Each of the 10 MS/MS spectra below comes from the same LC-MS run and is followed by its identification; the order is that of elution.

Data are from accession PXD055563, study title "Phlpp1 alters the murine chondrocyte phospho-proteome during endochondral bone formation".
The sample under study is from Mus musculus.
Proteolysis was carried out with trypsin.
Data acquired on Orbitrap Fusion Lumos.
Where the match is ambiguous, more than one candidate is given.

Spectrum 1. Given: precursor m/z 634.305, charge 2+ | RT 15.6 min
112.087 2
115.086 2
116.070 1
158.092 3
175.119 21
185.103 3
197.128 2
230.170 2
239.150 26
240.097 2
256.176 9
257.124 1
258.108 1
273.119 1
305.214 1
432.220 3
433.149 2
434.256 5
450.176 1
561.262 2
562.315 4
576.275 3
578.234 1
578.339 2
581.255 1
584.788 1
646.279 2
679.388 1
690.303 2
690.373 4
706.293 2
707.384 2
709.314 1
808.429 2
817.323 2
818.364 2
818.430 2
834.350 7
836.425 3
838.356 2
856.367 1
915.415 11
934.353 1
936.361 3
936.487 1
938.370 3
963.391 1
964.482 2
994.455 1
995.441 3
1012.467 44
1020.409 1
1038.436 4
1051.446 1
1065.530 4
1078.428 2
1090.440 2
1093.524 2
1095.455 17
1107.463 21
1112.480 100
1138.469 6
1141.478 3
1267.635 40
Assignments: 112.087: Imm-R-NH3; 158.092: y1-NH3; 175.119: y1; 273.119: y2-NH3; 305.214: whole tag; 433.149: y3-NH3; 434.256: b1; 450.176: y3; 562.315: b2; 578.234: y4; 690.373: b3; 706.293: y5; 817.323: y6-NH3; 818.430: b4; 834.350: y6
Rank 1: (+304.21)-EQQQC(+57.02)DR (fairly high)
Modified residues: a TMTpro tag on the N-terminus and carbamidomethylation on C5
Share of listed intensity explained: 14%
Species: Mus musculus

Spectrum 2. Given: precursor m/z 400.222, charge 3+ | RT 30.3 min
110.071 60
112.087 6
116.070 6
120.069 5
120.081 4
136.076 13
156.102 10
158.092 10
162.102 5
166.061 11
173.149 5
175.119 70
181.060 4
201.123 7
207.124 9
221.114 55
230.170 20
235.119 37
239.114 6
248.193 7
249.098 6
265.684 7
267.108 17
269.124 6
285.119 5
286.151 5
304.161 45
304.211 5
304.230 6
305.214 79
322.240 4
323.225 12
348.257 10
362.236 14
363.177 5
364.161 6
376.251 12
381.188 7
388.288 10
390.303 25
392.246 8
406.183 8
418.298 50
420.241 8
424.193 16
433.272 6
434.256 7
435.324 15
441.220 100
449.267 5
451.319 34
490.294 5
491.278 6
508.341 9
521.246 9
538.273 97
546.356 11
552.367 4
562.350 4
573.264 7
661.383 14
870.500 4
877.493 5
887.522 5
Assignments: 110.071: Imm-H; 112.087: Imm-R-NH3; 158.092: y1-NH3; 175.119: y1; 207.124: internal PH-CO; 221.114: y3^2; 235.119: internal PH; 239.114: internal HE-CO; 249.098: internal HE-H2O; 267.108: internal HE; 286.151: y2-H2O; 304.161: y2; 305.214: whole tag; 364.161: internal PHE; 390.303: a1; 418.298: b1; 424.193: y3-NH3; 441.220: y3; 521.246: y4-NH3; 538.273: y4; 546.356: b2; 661.383: b3
Rank 1: (+304.21)-LQDPHER (high)
Modified residues: a TMTpro tag on the N-terminus
Share of listed intensity explained: 68%
Species: Mus musculus

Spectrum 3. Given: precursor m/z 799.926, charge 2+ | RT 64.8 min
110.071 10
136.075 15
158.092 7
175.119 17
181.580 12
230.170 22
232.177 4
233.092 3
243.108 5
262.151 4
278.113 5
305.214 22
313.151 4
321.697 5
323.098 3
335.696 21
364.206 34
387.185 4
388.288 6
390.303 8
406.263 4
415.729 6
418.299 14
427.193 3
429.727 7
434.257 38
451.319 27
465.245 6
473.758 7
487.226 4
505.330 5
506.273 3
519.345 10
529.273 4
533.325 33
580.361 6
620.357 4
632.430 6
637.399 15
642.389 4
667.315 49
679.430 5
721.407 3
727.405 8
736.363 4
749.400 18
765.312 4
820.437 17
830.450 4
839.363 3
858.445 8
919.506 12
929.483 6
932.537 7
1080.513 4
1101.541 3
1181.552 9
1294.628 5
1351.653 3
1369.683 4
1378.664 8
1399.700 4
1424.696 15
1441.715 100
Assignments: 136.075: Imm-Y; 158.092: y1-NH3; 175.119: y1; 262.151: y2; 305.214: whole tag; 390.303: a1; 418.299: b1; 487.226: y4-NH3; 519.345: b2; 632.430: b3; 667.315: y5; 765.312: y6-NH3; 839.363: y7; 932.537: b6; 1080.513: y9; 1181.552: y10
Rank 1: (+304.21)-LTLQGDYNQSR (high)
Modified residues: a TMTpro tag on the N-terminus
Share of listed intensity explained: 25%
Species: Mus musculus
Probable co-eluting peptide: (+304.21)-EVSEAVVEK(+304.21), 2+, precursor 799.47. Ions: 451.319: y1; 533.325: b2; 580.361: y2; 620.357: b3; 679.430: y3; 749.400: b4; 820.437: b5; 919.506: b6

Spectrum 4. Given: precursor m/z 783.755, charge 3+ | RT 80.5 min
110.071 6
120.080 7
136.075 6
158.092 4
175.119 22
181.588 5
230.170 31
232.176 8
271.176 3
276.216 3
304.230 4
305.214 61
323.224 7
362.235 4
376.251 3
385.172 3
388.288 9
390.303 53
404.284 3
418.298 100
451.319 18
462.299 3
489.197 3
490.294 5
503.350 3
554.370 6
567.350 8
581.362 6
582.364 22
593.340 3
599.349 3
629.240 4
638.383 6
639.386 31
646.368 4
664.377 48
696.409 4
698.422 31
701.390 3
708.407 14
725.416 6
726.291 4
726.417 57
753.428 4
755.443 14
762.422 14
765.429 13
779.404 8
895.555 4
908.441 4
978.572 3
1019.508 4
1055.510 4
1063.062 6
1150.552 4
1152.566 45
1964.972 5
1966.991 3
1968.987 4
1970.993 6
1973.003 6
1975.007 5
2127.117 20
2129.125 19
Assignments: 120.080: Imm-F; 158.092: y1-NH3; 175.119: y1; 271.176: y2-NH3; 305.214: whole tag; 362.235: b1; 462.299: a2; 489.197: internal PFED; 490.294: b2; 593.340: y5; 599.349: b5^2; 646.368: y6-H2O; 664.377: y6; 701.390: b4-CH4SO; 708.407: internal M(+15.99)QK(+304.21); 762.422: prec-CH4SO^3; 779.404: y7; 908.441: y8; 1055.510: y9; 1152.566: y10; 1970.993: y14-NH3; 1973.003: b12-H2O
Rank 1: (+304.21)-GQM(+15.99)QK(+304.21)PFEDASFALR (high)
Modified residues: a TMTpro tag on the N-terminus, oxidation on M3 and a TMTpro tag on K5
Share of listed intensity explained: 33%
Species: Mus musculus

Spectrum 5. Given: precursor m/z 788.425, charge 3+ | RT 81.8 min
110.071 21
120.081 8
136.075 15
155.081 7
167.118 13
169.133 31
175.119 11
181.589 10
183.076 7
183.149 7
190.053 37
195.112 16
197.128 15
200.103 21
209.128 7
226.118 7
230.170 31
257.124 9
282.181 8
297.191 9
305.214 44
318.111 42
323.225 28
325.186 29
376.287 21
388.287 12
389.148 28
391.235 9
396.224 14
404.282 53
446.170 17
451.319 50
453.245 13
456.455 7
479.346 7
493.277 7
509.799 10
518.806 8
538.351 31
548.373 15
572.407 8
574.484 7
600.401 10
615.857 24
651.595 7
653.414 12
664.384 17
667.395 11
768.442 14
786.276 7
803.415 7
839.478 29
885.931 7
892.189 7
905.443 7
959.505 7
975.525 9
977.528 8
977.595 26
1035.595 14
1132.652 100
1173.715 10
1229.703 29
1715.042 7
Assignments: 190.053: b1; 226.118: internal AGP; 257.124: internal QAG; 305.214: whole tag; 318.111: b2; 325.186: internal PVQ; 389.148: b3; 391.235: internal VPPP; 396.224: internal PVQA; 446.170: b4; 451.319: y1; 538.351: y2; 667.395: y3; 768.442: y4; 839.478: y5; 1035.595: y7; 1132.652: y8; 1229.703: y9
Rank 1: (+42.01)-M(+15.99)QAGPVQAVPPPPPVATESK(+304.21) (high)
Modified residues: acetylation on the N-terminus, oxidation on M1 and a TMTpro tag on K20
Share of listed intensity explained: 46%

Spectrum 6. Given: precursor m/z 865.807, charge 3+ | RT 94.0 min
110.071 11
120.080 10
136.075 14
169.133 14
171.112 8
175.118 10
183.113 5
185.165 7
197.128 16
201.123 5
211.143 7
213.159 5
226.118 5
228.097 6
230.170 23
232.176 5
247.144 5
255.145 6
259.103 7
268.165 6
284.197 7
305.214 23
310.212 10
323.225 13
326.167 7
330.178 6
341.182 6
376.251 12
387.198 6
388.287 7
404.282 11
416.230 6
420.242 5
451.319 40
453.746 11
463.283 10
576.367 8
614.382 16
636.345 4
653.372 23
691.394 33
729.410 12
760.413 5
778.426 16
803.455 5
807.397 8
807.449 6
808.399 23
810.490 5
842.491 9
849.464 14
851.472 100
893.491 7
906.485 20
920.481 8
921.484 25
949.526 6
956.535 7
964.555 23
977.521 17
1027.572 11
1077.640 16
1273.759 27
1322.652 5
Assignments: 169.133: internal PV-CO; 171.112: internal AV; 175.118: y1; 183.113: internal SL-H2O; 185.165: internal VL-CO; 197.128: internal PV; 201.123: internal SL; 211.143: internal LP; 213.159: internal VL; 255.145: y2-NH3; 259.103: internal SGN; 268.165: internal PAV; 305.214: whole tag; 310.212: internal PVL; 376.251: b1; 463.283: b2; 576.367: b3; 636.345: y7-NH3; 653.372: y7; 691.394: b4; 729.410: y15-NH3^2; 760.413: b5-H2O; 778.426: b5; 849.464: b6; 851.472: y9; 906.485: b7; 949.526: a8; 964.555: y10; 977.521: b8; 1077.640: y11; 1273.759: y13; 1322.652: b12
Rank 1: (+304.21)-ASLDSAGASGNSPVLLPTPAVGGPR (high)
Modified residues: a TMTpro tag on the N-terminus
Share of listed intensity explained: 59%
Species: Mus musculus

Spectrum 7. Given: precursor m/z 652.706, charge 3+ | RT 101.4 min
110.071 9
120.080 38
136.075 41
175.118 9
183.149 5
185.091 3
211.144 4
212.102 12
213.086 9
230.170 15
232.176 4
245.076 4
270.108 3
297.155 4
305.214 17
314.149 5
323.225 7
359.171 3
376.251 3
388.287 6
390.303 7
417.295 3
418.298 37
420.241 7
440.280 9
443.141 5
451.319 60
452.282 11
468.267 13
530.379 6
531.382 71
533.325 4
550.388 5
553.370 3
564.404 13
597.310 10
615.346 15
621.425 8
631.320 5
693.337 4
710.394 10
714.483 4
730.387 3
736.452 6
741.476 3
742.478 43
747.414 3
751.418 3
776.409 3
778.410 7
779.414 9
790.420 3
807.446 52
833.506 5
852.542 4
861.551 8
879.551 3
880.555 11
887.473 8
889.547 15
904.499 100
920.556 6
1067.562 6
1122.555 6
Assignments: 110.071: Imm-H; 120.080: Imm-F; 136.075: Imm-Y; 175.118: y1; 183.149: internal IP-CO; 211.144: internal IP; 212.102: internal PN; 305.214: whole tag; 359.171: internal PNF; 390.303: a1; 418.298: b1; 468.267: y4; 531.382: b2; 597.310: y5; 631.320: internal PPLEGH; 710.394: y6; 714.483: a4; 742.478: b4; 790.420: y7-NH3; 807.446: y7; 861.551: a5; 887.473: y8-NH3; 889.547: b5; 904.499: y8; 1067.562: y9
Rank 1: (+304.21)-IIPNFYPPLEGHVR (high)
Modified residues: a TMTpro tag on the N-terminus
Share of listed intensity explained: 65%
Species: Mus musculus

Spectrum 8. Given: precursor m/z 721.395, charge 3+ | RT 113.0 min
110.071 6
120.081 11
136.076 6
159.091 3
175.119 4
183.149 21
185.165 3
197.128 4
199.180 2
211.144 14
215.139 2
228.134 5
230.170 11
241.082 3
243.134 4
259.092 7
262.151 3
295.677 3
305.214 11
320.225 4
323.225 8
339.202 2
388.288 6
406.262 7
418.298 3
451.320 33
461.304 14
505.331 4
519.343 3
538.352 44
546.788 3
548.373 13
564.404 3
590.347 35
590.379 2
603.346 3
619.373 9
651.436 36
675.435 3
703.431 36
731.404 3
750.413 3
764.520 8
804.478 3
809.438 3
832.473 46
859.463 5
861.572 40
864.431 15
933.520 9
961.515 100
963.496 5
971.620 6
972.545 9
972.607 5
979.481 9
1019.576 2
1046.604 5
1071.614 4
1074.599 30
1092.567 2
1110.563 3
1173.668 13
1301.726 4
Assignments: 120.081: Imm-F; 136.076: Imm-Y; 305.214: whole tag; 406.262: b1; 451.320: y1; 519.343: b2; 548.373: y2; 864.431: b5; 963.496: b6; 1110.563: b7
Rank 1: (+304.21)-TLDDDVFMPLYPK(+304.21) (fairly high)
Modified residues: a TMTpro tag on the N-terminus and a TMTpro tag on K13
Share of listed intensity explained: 15%
Species: Mus musculus

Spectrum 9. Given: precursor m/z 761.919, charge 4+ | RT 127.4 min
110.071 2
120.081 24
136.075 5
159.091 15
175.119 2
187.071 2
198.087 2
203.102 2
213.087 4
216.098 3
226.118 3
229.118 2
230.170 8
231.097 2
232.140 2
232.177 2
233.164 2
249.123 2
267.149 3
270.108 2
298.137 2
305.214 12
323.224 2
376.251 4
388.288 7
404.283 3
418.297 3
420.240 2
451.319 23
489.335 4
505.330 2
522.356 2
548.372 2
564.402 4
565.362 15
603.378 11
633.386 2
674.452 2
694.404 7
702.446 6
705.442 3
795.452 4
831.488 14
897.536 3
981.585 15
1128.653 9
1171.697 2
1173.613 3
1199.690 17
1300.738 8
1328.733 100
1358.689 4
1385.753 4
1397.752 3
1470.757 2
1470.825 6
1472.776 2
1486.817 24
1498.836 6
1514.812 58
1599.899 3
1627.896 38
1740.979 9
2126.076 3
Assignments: 120.081: Imm-F; 159.091: Imm-W; 198.087: internal TN-H2O; 203.102: internal TE-CO; 213.087: internal TE-H2O; 216.098: internal TN; 231.097: internal TE; 249.123: internal FT; 305.214: whole tag; 451.319: y1; 565.362: y2; 694.404: y3; 795.452: y4; 981.585: b3; 1128.653: b4; 1171.697: a5; 1199.690: b5; 1300.738: a6; 1328.733: b6; 1486.817: a7; 1514.812: b7; 1599.899: a8; 1627.896: b8; 1740.979: b9
Rank 1: (+304.21)-K(+304.21)EDFAEWLLFFTNTENK(+304.21) (high)
Modified residues: a TMTpro tag on the N-terminus, a TMTpro tag on K1 and a TMTpro tag on K17
Share of listed intensity explained: 73%
Species: Mus musculus

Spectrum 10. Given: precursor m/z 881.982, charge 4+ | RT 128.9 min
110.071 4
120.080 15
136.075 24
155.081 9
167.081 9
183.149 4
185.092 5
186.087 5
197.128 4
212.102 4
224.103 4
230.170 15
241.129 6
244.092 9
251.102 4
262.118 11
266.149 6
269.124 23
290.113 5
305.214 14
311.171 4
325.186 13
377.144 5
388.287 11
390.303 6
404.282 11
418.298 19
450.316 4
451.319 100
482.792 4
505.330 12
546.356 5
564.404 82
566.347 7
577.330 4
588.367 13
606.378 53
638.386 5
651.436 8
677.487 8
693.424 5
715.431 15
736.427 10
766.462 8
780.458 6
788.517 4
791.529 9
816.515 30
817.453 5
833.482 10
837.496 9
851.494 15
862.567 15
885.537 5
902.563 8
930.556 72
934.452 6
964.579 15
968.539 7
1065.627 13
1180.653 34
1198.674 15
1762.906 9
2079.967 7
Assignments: 120.080: Imm-F; 136.075: Imm-Y; 155.081: internal PG; 186.087: internal AN; 197.128: internal PV; 212.102: internal NP; 244.092: internal QD; 269.124: internal NPG; 305.214: whole tag; 311.171: internal NPV; 325.186: internal PLN; 390.303: a1; 418.298: b1; 451.319: y1; 505.330: b2; 564.404: y2; 588.367: b3-H2O; 606.378: b3; 677.487: y3; 788.517: a5; 791.529: y4; 816.515: b5; 862.567: y5; 902.563: a6; 930.556: b6; 1180.653: b9-H2O; 1198.674: b9
Rank 1: (+304.21)-ISTPLNPGNPVNNQM(+15.99)FIQDYVANLLK(+304.21) (fairly high)
Modified residues: a TMTpro tag on the N-terminus, oxidation on M15 and a TMTpro tag on K26
Share of listed intensity explained: 68%
Species: Mus musculus